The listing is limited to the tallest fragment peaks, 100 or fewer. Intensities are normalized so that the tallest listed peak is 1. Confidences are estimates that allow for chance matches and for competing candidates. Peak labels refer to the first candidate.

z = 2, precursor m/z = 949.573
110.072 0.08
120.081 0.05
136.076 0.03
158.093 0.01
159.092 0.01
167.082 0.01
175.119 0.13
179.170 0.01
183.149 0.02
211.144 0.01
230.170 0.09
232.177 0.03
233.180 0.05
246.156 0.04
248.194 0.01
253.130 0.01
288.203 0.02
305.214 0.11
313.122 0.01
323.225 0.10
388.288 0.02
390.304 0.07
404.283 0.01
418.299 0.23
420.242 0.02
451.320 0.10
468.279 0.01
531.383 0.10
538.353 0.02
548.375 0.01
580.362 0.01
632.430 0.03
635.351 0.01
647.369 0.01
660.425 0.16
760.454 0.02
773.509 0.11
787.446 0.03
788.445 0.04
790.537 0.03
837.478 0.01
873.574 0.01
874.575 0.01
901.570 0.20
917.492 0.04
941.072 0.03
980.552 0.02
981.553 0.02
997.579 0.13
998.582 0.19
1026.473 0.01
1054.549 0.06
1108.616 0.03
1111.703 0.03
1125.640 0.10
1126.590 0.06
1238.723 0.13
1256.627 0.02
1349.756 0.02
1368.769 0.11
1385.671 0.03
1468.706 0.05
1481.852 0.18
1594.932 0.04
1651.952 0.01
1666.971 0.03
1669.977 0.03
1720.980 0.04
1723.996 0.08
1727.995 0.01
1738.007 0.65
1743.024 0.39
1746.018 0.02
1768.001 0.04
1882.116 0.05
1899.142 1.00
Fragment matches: y1 = 175.119, y2 = 288.203, y7 = 787.446, y9 = 997.579, y10 = 1125.640, y11 = 1238.723, b1 = 418.299, b2 = 531.383, b3 = 660.425, b4 = 773.509, b5 = 901.570, b7 = 1111.703, y1-NH3 = 158.093, y9-NH3 = 980.552, y10-NH3 = 1108.616, y12-H2O = 1349.756, a1 = 390.304, a3 = 632.430, a5 = 873.574, tag ion = 305.214, y9-NH3 isotope = 981.553
Putative peptide: [+304.2071]-LLELQPIGTNNLLR
Match confidence: 99%
Close rivals: n/a
Molecular formula: C79[13C]7H149N21[15N]2O24
Source protein: LETM1 domain-containing protein LETM2, mitochondrial isoform X1 (LETM2, A0A9F5IGJ5)
Position in protein: 295-308
Organism: Python bivittatus
Precursor neutral mass: 1897.131 Da
Order taken from the database: P6-I7, G8-L12

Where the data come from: Origin (species): Python bivittatus. Sample conditions: material: heart ventricle tissue; mixed: pooled feeding timepoints (TMT multiplex). Protease for the digest: trypsin. Data acquired on Q Exactive HF-X. These are deconvoluted peaks, so an ion of higher charge, the precursor included, can appear at its 1+ m/z.